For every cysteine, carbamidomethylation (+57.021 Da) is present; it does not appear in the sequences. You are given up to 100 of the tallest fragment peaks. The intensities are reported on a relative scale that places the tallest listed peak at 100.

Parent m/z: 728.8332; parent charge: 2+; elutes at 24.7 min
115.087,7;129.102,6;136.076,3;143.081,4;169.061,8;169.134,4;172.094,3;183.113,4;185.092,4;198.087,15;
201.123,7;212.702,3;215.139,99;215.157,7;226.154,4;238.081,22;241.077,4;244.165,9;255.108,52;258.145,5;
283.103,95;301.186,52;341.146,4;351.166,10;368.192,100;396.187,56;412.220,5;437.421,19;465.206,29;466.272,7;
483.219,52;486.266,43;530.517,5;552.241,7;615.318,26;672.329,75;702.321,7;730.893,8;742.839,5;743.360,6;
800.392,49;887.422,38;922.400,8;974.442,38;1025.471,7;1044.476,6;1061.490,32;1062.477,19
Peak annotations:
| m/z | ion |
|---|---|
| 129.102 | y1-H2O |
| 169.061 | b2 |
| 183.113 | LS-H2O internal |
| 198.087 | a3 |
| 201.123 | LS internal |
| 226.154 | y2-H2O |
| 244.165 | y2 |
| 255.108 | a4 |
| 258.145 | GLS internal |
| 283.103 | b4 |
| 301.186 | y3 |
| 368.192 | a5 |
| 396.187 | b5 |
| 412.220 | y4-NH3 |
| 465.206 | b6-H2O |
| 483.219 | b6 |
| 486.266 | y5 |
| 552.241 | b7-H2O |
| 672.329 | y7 |
| 743.360 | y8 |
| 800.392 | y9 |
| 887.422 | y10 |
| 974.442 | y11 |
| 1061.490 | y12 |
Hits:
- (pyro)-QGGGLSSSGAGEGQGPK (confident)
Mods: cyclisation to pyroglutamate on the N-terminus; Formula: C58H93N19O25; Theoretical neutral mass: 1455.6590 Da; Bonds covered: 11 of 16

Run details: Derived from Homo sapiens. Peptide fragmentation: HCD.